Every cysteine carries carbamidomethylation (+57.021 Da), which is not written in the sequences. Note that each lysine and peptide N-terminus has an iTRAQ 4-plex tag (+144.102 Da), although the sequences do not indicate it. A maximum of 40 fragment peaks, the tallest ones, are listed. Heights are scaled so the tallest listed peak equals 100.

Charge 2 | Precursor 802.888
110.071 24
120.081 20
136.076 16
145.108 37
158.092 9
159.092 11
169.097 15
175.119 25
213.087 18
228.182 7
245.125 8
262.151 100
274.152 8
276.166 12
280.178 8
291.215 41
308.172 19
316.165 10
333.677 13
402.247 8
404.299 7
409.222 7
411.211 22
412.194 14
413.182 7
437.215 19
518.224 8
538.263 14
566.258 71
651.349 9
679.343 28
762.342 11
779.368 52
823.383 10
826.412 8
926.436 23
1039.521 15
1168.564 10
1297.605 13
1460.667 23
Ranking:
1. YEELFPAFSDSR (confidence 99%)
Modifications: only the fixed ones | Calculated monoisotopic mass: 1603.7640 Da | Share of listed intensity explained: 71% | Bond coverage: 7 of 11 | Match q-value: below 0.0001 | Protein match: Alpha-soluble NSF attachment protein (Napa, Q9DB05) | Position in protein: 228-239 | Taxon: Mus musculus | Order not fixed by the main ion series: P6-D10
Fragment assignments: 120.081: Imm-F, 136.076: Imm-Y, 145.108: intact tag, 158.092: y1-NH3, 169.097: internal PA, 175.119: y1, 245.125: y2-NH3, 262.151: y2, 280.178: a1, 308.172: b1, 316.165: internal FPA, 409.222: a2, 437.215: b2, 518.224: internal PAFSD, 538.263: a3, 566.258: b3, 651.349: a4, 679.343: b4, 762.342: y7-NH3, 779.368: y7, 826.412: b5, 926.436: y8, 1039.521: y9, 1168.564: y10, 1297.605: y11

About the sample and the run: Sample species: Mus musculus. Sample details: material: sperm; itraq mix: Cmtm4 knockout and wild type. Proteins were digested with trypsin. Instrument for these spectra: Q Exactive.